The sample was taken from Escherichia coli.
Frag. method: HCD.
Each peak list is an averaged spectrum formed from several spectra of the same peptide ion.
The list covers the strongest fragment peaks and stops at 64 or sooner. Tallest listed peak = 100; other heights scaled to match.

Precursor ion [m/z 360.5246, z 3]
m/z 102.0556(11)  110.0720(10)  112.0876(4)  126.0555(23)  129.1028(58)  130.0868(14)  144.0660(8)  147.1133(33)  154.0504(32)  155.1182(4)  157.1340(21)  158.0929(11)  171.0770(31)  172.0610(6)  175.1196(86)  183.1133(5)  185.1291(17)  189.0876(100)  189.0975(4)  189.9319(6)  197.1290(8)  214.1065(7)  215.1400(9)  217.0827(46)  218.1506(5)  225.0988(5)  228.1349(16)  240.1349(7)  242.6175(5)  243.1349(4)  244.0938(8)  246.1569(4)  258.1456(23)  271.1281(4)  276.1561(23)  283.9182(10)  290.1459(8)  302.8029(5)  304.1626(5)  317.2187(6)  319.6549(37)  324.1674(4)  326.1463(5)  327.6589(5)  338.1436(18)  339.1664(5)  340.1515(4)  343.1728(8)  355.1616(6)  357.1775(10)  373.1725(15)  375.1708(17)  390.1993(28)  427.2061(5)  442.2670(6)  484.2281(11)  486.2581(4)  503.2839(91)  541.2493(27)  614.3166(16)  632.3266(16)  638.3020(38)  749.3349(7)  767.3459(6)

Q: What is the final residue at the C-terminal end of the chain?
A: R, that is, arginine.

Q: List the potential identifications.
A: KALEPGGHDR
How sure: almost certain

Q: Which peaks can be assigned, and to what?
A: y1 175.1196, y6 638.3020, y6(2+) 319.6549, y5 541.2493, y7-18(2+) 375.1708, y4 484.2281, imm E 102.0556, y1-17 158.0929, imm H 110.0720, y2 290.1459, y3(2+) 214.1065, y7-18 749.3349, b4 442.2670, y7 767.3459, b2-17 183.1133, y4(2+) 242.6175, y3 427.2061, y5(2+) 271.1281, imm R-17 112.0876

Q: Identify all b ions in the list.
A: b4.

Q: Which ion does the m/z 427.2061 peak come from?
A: The peak at m/z 427.2061 is assigned to y3, which represents the last 3 residues (HDR), charge 1+.

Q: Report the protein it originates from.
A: Phosphate regulon transcriptional regulatory protein PhoB (phoB, P0AFJ5), residues 204 to 213.